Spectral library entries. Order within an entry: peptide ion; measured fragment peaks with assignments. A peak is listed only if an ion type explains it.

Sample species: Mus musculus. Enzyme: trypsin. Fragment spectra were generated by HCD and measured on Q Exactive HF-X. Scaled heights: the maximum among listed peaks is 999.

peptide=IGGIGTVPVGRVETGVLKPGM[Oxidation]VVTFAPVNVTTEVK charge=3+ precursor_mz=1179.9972
246.1810	261	y2
311.1704	129	int(PVN)
313.2231	146	a4
341.2177	125	b4
401.1833	139	int(PGM[Oxidation]V)
476.2713	172	y4
481.2745	147	b6-H2O
500.2544	200	int(PGM[Oxidation]VV)
570.3579	120	a7
577.3202	239	y5
580.3419	307	b7-H2O
598.3521	157	b7
746.9272	141	b16 2+
790.4225	124	y7
803.4601	104	b17 2+
867.5060	131	b18 2+
868.0154	180	b18 2+ isotope
871.4847	141	y8-H2O
902.9782	406	y17 2+
916.0377	118	b19 2+
986.5544	769	y9
1057.5859	502	y10
1158.6523	931	b24-H2O 2+
1173.9829	106	p-H2O 3+
1204.6389	368	y11
1235.7115	169	b13
1276.7223	423	b26 2+
1305.7057	636	y12
1336.7443	185	b14
1393.7539	127	b15
1404.7712	447	y13
1431.7755	123	b29 2+
1438.8043	136	y28-CH4SO 2+
1470.7986	182	y28 2+
1481.3186	116	b30 2+
1492.8511	410	b16
1503.8425	170	y14
1605.9340	691	b17
1734.0302	999	b18
1740.9565	469	y17-CH4SO
1804.9558	733	y17
Assignment confidence: near certain